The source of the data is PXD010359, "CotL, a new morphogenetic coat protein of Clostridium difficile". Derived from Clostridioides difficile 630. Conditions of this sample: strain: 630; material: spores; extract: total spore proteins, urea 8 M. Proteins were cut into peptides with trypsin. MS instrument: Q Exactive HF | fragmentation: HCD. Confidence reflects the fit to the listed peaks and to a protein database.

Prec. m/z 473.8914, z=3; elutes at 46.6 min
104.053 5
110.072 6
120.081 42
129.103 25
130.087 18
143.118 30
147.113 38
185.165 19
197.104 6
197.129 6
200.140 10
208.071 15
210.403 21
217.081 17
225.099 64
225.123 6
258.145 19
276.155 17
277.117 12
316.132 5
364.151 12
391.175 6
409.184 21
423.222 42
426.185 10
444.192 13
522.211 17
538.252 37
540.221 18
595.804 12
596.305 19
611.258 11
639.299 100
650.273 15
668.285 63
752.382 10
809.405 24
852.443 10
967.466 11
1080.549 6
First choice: SHPSMAGITDFEK (0.99)
Calculated monoisotopic mass: 1418.6500 Da
Precursor error: +1.7 ppm
Share of listed intensity explained: 79%
Cleavages seen: 10 of 12
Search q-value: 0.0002
From protein: Delta-lactam-biosynthetic de-N-acteylase (CD630_14300, Q18BV2)
Order not shown by the fragments: S1-H2, P3-S4
Peak identities:
147.113,y1
276.155,y2
423.222,y3
538.252,y4
639.299,y5
752.382,y6
809.405,y7
225.099,b2
409.184,b4
540.221,b5
611.258,b6
668.285,b7
129.103,y1-H2O
130.087,y1-NH3
258.145,y2-H2O
391.175,b4-H2O
522.211,b5-H2O
650.273,b7-H2O
197.104,a2
217.081,internal TD
277.117,internal FE
316.132,internal PSM
364.151,internal TDF
444.192,internal PSMAG
104.053,immonium M
110.072,immonium H
120.081,immonium F